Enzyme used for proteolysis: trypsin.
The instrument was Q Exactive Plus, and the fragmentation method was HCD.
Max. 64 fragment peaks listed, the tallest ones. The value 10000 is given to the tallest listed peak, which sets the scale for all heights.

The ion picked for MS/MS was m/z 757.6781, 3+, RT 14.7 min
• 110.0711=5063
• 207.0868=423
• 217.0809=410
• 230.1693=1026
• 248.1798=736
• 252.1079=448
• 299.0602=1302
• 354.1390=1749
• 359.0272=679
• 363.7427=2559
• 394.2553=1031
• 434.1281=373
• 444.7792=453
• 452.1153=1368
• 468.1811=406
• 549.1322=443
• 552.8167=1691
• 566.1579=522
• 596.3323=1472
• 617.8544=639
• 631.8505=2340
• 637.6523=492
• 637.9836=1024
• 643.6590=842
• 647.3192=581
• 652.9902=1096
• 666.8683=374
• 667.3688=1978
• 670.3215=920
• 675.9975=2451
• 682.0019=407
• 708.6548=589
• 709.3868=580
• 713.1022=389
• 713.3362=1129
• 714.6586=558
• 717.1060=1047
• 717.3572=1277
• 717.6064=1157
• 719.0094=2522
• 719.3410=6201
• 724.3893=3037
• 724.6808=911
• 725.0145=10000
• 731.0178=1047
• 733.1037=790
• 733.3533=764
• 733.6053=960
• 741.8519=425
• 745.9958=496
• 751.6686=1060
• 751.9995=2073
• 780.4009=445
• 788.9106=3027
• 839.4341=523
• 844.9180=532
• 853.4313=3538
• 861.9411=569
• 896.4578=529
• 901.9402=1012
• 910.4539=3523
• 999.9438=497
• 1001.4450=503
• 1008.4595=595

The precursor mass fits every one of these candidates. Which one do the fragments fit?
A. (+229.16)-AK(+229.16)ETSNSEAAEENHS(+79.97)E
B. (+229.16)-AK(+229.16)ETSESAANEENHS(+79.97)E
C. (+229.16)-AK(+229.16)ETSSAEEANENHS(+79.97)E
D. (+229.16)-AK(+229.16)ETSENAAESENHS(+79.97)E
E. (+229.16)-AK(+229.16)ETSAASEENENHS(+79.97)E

Choice B, (+229.16)-AK(+229.16)ETSESAANEENHS(+79.97)E. Number of matched b and y ions: 8 for A, 12 for B, 8 for C, 8 for D and 8 for E.

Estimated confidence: confident, 99%
Labelled peaks: y3 452.1153, y4 566.1579, b3^2+ 394.2553, b4^2+ 444.7792, b6^2+ 552.8167, b7^2+ 596.3323, b8^2+ 631.8505, b9^2+ 667.3688, b10^2+ 724.3893, b11^2+ 788.9106, b12^2+ 853.4313, b13^2+ 910.4539, y2-H3PO4 217.0809, y3-H3PO4 354.1390, y4-H3PO4 468.1811, y4-NH3 549.1322, b11-NH3^2+ 780.4009, b12-NH3^2+ 844.9180, b13-NH3^2+ 901.9402, precursor-H3PO4^3+ 725.0145, precursor-H2O^3+ 751.6686, precursor-NH3^3+ 751.9995, internal NH 252.1079, Imm-H 110.0711, whole tag 230.1693